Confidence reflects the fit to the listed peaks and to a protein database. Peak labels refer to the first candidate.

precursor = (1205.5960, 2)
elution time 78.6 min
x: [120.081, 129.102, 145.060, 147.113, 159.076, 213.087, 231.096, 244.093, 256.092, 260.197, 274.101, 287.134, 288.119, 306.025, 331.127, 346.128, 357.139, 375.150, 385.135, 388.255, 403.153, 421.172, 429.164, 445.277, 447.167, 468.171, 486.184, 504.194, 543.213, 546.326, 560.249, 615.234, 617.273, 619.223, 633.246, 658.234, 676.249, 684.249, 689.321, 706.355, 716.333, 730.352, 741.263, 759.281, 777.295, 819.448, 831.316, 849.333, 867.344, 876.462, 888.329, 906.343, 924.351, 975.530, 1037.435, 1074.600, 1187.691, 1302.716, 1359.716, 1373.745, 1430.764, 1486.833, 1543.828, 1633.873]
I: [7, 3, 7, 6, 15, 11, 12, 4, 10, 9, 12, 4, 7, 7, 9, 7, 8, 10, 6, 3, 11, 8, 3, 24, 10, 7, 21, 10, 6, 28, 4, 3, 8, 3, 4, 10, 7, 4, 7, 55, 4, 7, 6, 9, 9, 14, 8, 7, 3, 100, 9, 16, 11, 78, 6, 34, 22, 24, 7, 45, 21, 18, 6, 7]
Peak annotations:
| m/z | ion |
|---|---|
| 147.113 | y1 |
| 819.448 | y7 |
| 876.462 | y8 |
| 975.530 | y9 |
| 1373.745 | y12 |
| 1430.764 | y13 |
| 867.344 | b7 |
| 1037.435 | b9 |
| 129.102 | y1-18 |
| 849.333 | b7-18 |
| 288.119 | GTE internal |
Top candidate: NNLSYDC[Carbamidomethyl]IGRLEVGTETIIDK
Estimated confidence: 0.90
Molecular formula: C102H168N28O37S
Theoretical neutral mass: 2409.1846 Da
Share of listed intensity explained: 34%
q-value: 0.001
Organism: Homo sapiens

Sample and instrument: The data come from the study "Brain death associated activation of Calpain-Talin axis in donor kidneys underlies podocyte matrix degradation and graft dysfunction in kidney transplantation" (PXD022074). Taxon: Homo sapiens. Conditions of this sample: run type: fraction series; material: kidney cortex biopsy, pooled; fraction: gel slice 14. Digestion of the proteins employed trypsin. The peptides were measured on Q Exactive HF.